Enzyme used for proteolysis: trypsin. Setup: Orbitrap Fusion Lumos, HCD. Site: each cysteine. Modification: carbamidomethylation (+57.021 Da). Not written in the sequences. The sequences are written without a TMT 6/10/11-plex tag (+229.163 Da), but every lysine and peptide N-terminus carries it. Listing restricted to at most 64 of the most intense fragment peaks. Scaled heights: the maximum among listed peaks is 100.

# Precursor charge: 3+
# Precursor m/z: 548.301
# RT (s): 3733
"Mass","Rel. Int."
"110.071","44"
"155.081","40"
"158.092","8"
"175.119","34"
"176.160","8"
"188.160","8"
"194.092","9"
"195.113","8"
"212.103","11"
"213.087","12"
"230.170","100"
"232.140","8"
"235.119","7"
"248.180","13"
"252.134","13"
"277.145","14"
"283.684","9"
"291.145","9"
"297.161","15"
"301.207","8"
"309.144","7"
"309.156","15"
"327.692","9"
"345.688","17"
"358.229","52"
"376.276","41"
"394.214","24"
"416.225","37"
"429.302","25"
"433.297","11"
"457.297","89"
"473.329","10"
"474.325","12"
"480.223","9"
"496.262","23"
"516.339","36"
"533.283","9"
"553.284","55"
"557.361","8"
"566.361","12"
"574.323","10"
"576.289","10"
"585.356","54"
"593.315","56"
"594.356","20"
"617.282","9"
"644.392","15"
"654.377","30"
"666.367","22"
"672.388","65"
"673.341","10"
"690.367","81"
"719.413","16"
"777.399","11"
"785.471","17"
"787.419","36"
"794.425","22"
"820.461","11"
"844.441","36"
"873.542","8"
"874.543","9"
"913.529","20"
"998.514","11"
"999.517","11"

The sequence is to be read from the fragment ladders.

The precursor m/z of 548.301 at charge 3+ translates to a neutral mass of 1641.881 Da.

y fragments, read from the C-terminus, starting with one water and one proton (19.018):
y1 175.119: +156.101 = R
y? 480.223: +305.104 = residues left unassigned
y? 617.282: +137.059 = H
MH+ minus the last y ion: 1025.61 = residues left unassigned

With a proton (1.007) as the starting point, the b ladder from the N-terminus reads:
b1 301.207: +300.200 = A with the terminal +229.16
b2 358.229: +57.022 = G
b3 457.297: +99.068 = V
b4 585.356: +128.059 = Q
b5 672.388: +87.032 = S
b6 785.471: +113.083 = L/I
b7 913.529: +128.058 = Q

Given the precursor mass, the b ion at 913.529 and the y ion at 617.282 break bonds that are 113.08 apart: L/I

Sequence with mass gaps: AGVQSLQLH[305.104 Da]R. I and L are not distinguished.

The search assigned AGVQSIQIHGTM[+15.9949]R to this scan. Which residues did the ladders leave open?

305.104 = GTM[+15.9949] (calculated 305.105)
Calculated mass 1641.882 Da; observed 1641.881 Da.

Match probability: 0.99
Peak labels:
110.071  imm(H)
158.092  y1-17
175.119  y1
212.103  y3^2+
230.170  intact tag
277.145  y5-64^2+
301.207  b1
309.144  y5^2+
358.229  b2
416.225  y4-64
429.302  a3
457.297  b3
480.223  y4
553.284  y5-64
557.361  a4
585.356  b4
617.282  y5
644.392  a5
654.377  b5-18
666.367  y6-64
672.388  b5
785.471  b6
794.425  y7-64
913.529  b7